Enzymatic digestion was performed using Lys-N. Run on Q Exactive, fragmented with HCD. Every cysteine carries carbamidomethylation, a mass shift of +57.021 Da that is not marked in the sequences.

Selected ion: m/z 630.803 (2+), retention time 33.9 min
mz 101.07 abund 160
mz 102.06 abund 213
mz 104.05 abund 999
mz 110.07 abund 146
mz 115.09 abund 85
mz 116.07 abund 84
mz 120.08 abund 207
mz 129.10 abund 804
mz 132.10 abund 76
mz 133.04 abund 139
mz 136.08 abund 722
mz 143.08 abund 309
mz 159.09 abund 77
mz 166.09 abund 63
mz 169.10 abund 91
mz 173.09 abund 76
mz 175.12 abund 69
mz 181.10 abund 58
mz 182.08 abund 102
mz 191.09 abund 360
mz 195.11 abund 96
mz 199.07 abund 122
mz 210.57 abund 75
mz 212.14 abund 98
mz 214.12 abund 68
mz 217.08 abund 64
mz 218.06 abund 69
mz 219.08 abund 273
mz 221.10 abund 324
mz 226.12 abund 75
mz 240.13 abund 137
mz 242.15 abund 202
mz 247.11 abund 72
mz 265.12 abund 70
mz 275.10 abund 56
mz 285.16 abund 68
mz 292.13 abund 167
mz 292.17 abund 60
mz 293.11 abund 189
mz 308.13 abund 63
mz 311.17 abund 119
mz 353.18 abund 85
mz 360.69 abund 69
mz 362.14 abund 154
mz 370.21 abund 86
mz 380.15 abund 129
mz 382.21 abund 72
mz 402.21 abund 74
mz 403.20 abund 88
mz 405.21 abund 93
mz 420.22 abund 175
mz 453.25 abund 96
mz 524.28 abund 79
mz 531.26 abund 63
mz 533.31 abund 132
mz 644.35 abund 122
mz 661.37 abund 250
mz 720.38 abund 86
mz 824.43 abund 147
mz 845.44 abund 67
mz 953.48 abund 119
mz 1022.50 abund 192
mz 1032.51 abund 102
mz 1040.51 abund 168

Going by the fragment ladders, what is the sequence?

Since the precursor at m/z 630.803 has charge 2+, its neutral mass is 1259.591 Da.

The b ions, taken from the N-terminus, build up from a proton (1.007):
b2 292.17: +291.16 = a gap (could be K + Y, in either order)
b3 420.22: +128.05 = Q
b4 533.31: +113.09 = L/I
b5 661.37: +128.06 = Q
b6 824.43: +163.06 = Y
b7 953.48: +129.05 = E
b8 1040.51: +87.03 = S
Mass difference, last b ion to MH+ minus H2O: 202.08 = a gap (could be A + M, or D + S, or T + T, in either order)

These steps get as far as [291.16]QLQYES[202.08], leaving the gaps open. L is written for L/I.

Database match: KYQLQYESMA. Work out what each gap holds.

- KY: calculated 291.158, observed 291.16
- MA: calculated 202.078, observed 202.08
The whole peptide comes to 1259.586 Da, against 1259.591 measured.

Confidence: 99%
Explained peaks: 101.07 imm. Q; 102.06 imm. E; 104.05 imm. M; 136.08 imm. Y; 221.10 y2; 292.17 b2; 308.13 y3; 362.14 int YES-18; 370.21 int QLQ; 380.15 int YES; 402.21 b3-18; 403.20 b3-17; 405.21 int YQL; 420.22 b3; 533.31 b4; 644.35 b5-17; 661.37 b5; 824.43 b6; 953.48 b7; 1022.50 b8-18; 1040.51 b8